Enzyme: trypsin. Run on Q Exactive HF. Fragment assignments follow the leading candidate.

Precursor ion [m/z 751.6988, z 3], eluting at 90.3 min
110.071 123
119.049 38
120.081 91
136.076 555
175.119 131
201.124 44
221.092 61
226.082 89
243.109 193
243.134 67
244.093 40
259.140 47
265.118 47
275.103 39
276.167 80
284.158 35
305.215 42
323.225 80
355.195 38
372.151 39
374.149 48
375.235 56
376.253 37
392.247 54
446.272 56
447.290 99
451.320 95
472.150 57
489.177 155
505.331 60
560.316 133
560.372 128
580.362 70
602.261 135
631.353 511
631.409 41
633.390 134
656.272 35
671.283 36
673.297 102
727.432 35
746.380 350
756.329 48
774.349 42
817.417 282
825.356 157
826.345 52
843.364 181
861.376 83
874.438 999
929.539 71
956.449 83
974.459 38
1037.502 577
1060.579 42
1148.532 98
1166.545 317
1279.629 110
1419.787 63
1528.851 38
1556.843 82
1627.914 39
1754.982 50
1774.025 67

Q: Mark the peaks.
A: 874.438 -> y9, 1037.502 -> y10, 136.076 -> imm Y, 631.353 -> y6, 746.380 -> y7, 1166.545 -> y11, 817.417 -> y8, 243.109 -> b2, 843.364 -> b8-H2O, 489.177 -> b4, 602.261 -> b5, 560.316 -> y5, 175.119 -> y1, 1279.629 -> y12, 673.297 -> b6, 1148.532 -> y11-H2O, 226.082 -> b2-NH3, 956.449 -> b9-H2O, 861.376 -> b8, 276.167 -> y2, 243.134 -> internal LE, 221.092 -> internal YG, 472.150 -> b4-NH3, 446.272 -> y4, 375.235 -> y3, 756.329 -> b7-H2O, 374.149 -> b3, 259.140 -> y2-NH3, 201.124 -> internal SL, 774.349 -> b7, 244.093 -> internal GAD, 372.151 -> internal ADAN, 974.459 -> b9, 656.272 -> b6-NH3

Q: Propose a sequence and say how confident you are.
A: {"NQMDIATSLLEYGADANAVTR": "high"}

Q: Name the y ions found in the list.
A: y1, y2, y3, y4, y5, y6, y7, y8, y9, y10, y11 and y12.

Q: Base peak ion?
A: m/z 874.438 corresponds to y9, i.e. the last 9 residues (GADANAVTR), charge 1+.

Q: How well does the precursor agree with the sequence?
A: Calc. m/z 751.6987, error +0.1 ppm.

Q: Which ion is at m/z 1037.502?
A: m/z 1037.502 = y10; the last 10 residues (YGADANAVTR), charge 1+.